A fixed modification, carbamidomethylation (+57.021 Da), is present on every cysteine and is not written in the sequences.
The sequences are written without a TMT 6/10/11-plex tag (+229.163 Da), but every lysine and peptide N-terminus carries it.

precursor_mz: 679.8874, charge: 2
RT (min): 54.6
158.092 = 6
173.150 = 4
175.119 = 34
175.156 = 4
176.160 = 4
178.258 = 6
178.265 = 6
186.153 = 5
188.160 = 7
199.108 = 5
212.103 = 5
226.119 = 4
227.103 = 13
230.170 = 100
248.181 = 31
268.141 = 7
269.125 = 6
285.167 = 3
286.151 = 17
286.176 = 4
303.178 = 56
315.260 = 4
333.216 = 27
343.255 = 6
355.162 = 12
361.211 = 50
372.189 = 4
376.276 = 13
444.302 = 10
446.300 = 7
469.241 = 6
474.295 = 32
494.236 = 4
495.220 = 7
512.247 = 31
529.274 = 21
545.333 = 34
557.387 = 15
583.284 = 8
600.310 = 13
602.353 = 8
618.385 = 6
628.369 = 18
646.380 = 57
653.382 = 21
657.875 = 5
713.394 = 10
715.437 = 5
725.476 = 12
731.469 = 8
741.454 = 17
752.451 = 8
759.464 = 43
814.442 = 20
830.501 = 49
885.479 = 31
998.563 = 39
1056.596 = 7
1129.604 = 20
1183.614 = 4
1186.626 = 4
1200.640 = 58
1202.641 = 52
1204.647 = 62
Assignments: y1-NH3 at 158.092; y1 at 175.119; PE-CO internal at 199.108; PE internal at 227.103; intact tag at 230.170; y2-H2O at 285.167; y2-NH3 at 286.151; LAT internal at 286.176; y2 at 303.178; a1 at 333.216; PEQ internal at 355.162; b1 at 361.211; a2 at 446.300; b2 at 474.295; y4-NH3 at 512.247; y4 at 529.274; b3 at 545.333; y5-NH3 at 583.284; y5 at 600.310; a4 at 618.385; b4-H2O at 628.369; b4 at 646.380; y6 at 713.394; a5 at 731.469; b5-H2O at 741.454; b5 at 759.464; y7 at 814.442; b6 at 830.501; y8 at 885.479; y9 at 998.563; b8 at 1056.596
Proposed sequence: MLATLAPEQR [99%]
Calculated monoisotopic mass: 1357.7591 Da
Precursor error: +0.9 ppm
Bond coverage: 8 of 9
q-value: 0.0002
Order not shown by the fragments: P7-E8
Looks chimeric with: ITLPAPNPDHVGGYK, 3+, precursor 679.72. Ions: y1 at 376.276; b2 at 444.302; b3 at 557.387; y4 at 653.382; b5 at 725.476; y5 at 752.451

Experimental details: The sample was prepared from Cricetulus griseus. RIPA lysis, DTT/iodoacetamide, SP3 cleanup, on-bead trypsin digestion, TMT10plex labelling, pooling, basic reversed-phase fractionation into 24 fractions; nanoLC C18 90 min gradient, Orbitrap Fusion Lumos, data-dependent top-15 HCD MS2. Sample conditions: tmt channels: CHO-K1-IgG cells, CHL-YN-IgG cells, lung tissue (triplicates); fraction: 12. The enzyme used for digestion was trypsin. Note that the data were acquired on Orbitrap Fusion Lumos with HCD fragmentation.